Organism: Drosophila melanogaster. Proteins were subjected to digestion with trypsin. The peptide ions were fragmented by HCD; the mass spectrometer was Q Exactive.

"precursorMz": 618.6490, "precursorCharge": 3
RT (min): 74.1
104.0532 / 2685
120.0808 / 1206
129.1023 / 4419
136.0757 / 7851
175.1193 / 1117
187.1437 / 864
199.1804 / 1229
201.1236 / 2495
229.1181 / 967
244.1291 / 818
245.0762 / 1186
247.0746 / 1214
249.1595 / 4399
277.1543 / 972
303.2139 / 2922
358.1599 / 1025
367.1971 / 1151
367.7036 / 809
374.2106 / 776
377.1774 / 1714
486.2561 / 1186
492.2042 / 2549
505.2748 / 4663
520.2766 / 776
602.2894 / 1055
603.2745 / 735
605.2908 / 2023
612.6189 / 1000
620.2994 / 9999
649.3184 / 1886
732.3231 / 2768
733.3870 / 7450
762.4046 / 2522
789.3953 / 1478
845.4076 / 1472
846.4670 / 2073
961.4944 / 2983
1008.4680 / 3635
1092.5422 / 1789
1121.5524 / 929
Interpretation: YLKDEIMDIIDSDRK
Confidence: 99%
Calculated monoisotopic mass: 1852.9241 Da
Error: +0.6 ppm
Intensity explained: 83%
Source protein: FACT complex subunit spt16 (dre4, Q8IRG6)
Residues: 198-212
Protein's organism: Drosophila melanogaster
Residues whose order the peaks leave open: Y1-L2, K3-D4, S12-D13, R14-K15
Annotation: 104.0532 (imm. M) | 129.1023 (y1-H2O) | 136.0757 (imm. Y) | 201.1236 (DI-CO internal) | 229.1181 (DI internal) | 244.1291 (KD internal) | 245.0762 (DE internal) | 247.0746 (MD internal) | 249.1595 (a2) | 277.1543 (b2) | 303.2139 (y2) | 358.1599 (DEI internal) | 367.1971 (y6^2+) | 486.2561 (LKDE internal) | 505.2748 (y4) | 520.2766 (b4) | 602.2894 (y5-H2O) | 603.2745 (y5-NH3) | 620.2994 (y5) | 649.3184 (b5) | 733.3870 (y6) | 762.4046 (b6) | 789.3953 (y13^2+) | 845.4076 (b14-H2O^2+) | 846.4670 (y7) | 961.4944 (y8) | 1008.4680 (b8) | 1092.5422 (y9) | 1121.5524 (b9)